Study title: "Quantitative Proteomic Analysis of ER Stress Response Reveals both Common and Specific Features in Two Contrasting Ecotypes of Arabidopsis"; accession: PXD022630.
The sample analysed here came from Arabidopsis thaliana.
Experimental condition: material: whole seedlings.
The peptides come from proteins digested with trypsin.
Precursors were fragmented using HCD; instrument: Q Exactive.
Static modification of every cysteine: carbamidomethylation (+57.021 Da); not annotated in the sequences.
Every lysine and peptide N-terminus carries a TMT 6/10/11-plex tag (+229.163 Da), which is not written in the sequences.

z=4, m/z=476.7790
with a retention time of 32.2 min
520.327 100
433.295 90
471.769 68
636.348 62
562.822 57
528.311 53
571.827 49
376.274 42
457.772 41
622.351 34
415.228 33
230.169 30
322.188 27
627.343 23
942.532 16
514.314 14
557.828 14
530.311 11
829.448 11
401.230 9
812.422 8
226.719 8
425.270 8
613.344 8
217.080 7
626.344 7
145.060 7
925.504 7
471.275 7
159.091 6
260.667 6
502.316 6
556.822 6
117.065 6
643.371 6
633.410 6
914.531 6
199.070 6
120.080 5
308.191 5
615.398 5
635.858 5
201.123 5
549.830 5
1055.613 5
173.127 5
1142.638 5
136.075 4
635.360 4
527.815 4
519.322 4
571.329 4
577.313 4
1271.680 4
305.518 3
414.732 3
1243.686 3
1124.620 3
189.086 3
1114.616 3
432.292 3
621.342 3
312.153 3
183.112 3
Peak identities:
y1 +K	376.27
y2 +G	433.30
y3 +S	520.33
y3(2+)	260.67
y4 +L	633.41
b3 +RQE	643.37
b3(2+)	322.19
b4 +W	829.45
b4(2+)	415.23
b5 +L	942.53
b5(2+)	471.77
b6 +L	1055.61
b6(2+)	528.31
b7 +S	1142.64
b7(2+)	571.83
b8 +E	1271.68
b8(2+)	636.35
y3-H2O	502.32
y4-H2O	615.40
b3-NH3	626.34
b4-NH3	812.42
b5-NH3	925.50
b7-H2O(2+)	562.82
b8-H2O(2+)	627.34
a5	914.53
a8	1243.69
precursor(3+)	635.36
int SG-CO	117.07
int SG	145.06
int LS-CO	173.13
int LS-H2O	183.11
int SE-CO	189.09
int SE-H2O	199.07
int LS	201.12
int SE	217.08
W immonium	159.09
tag ion	230.17
Hits:
1. RQEWLLSELSGK (confident, 99%)
PTMs: only the fixed ones
Theoretical neutral mass: 1903.0933 Da
Error: -3.4 ppm
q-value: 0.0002
Observed mass: 1903.087 Da
Residues whose order the peaks leave open: R1-E3